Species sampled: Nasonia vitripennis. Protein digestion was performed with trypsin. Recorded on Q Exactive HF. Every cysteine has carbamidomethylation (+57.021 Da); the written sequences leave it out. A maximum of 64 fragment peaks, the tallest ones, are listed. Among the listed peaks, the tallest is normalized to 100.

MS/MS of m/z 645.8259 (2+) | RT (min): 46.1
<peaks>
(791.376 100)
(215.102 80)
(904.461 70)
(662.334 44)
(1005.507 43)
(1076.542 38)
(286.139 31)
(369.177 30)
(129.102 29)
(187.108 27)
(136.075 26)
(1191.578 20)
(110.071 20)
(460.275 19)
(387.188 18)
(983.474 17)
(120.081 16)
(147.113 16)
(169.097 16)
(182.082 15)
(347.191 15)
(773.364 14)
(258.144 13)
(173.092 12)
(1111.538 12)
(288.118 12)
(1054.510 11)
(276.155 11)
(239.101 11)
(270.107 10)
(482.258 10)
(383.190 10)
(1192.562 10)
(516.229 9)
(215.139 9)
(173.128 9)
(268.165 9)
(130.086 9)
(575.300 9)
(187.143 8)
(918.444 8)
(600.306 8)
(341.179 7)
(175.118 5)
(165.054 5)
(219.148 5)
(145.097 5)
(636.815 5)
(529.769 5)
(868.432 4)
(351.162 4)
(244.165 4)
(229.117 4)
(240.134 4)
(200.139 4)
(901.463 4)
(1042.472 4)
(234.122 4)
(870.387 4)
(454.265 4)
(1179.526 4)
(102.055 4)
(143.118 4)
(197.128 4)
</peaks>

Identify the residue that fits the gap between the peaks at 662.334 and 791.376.
They sit 129.042 apart, and that matches glutamate (E) (residue mass 129.043).

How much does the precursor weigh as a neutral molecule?
Subtract 1.00728 from the m/z and multiply the result by 2: 1289.637 Da.

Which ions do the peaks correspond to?
102.06 Imm-E | 129.10 y1-H2O | 130.09 y1-NH3 | 145.10 int AT-CO | 147.11 y1 | 173.09 int AT | 187.11 a2 | 187.14 int TI-CO | 197.13 int TI-H2O | 215.10 b2 | 215.14 int TI | 258.14 a3 | 270.11 int DAT-H2O | 276.16 y2 | 286.14 b3 | 288.12 int DAT | 347.19 y3 | 369.18 b4-H2O | 387.19 b4 | 460.28 y4 | 482.26 b5-H2O | 529.77 y10-H2O++ | 575.30 y5 | 636.82 prec-H2O++ | 662.33 y6 | 773.36 y7-H2O | 791.38 y7 | 904.46 y8 | 1005.51 y9 | 1076.54 y10 | 1191.58 y11

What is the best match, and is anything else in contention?
  VDATIESDLAEK 99%
Probably mixed in: IDDIRSPADAGY, 2+, precursor 646.81. Ions: 182.08 y1 | 229.12 b2 | 239.10 y2 | 983.47 b9 | 1054.51 b10 | 1111.54 b11 | 1179.53 y11